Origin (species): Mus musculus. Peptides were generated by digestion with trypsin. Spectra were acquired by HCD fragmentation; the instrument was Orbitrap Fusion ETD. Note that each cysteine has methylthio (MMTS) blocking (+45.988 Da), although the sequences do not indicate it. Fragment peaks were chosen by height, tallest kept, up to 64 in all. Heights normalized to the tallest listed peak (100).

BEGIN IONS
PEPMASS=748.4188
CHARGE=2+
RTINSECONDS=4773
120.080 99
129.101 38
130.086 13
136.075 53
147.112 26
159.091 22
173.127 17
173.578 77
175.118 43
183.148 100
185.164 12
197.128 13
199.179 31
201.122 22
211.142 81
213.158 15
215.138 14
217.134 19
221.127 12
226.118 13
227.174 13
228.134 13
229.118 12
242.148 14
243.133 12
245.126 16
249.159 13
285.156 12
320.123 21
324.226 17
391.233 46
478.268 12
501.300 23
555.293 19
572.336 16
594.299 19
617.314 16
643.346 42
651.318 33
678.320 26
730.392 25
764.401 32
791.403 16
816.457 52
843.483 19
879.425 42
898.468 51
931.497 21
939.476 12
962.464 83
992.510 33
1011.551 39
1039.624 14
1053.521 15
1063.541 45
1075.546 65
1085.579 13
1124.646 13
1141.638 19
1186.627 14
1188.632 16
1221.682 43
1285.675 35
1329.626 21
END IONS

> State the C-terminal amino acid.
R, that is, arginine.

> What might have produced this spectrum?
PLPLLGNLLQM[+15.9949]DR (near certain, 99%)

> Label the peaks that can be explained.
| m/z | ion |
|---|---|
| 175.118 | y1 |
| 183.148 | a2 |
| 211.142 | b2 |
| 285.156 | LGN internal |
| 324.226 | LPL internal |
| 643.346 | y11^2 |
| 678.320 | y5 |
| 791.403 | y6 |
| 898.468 | y8-64 |
| 962.464 | y8 |
| 1011.551 | y9-64 |
| 1075.546 | y9 |
| 1188.632 | y10 |
| 1221.682 | y11-64 |
| 1285.675 | y11 |

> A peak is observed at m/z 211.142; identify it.
Ion: b2. m/z: 211.142. Corresponds to the first 2 residues (PL), charge 1+.

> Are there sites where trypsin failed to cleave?
There are none.

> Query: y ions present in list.
y1, y5, y6, y8, y9, y10 and y11.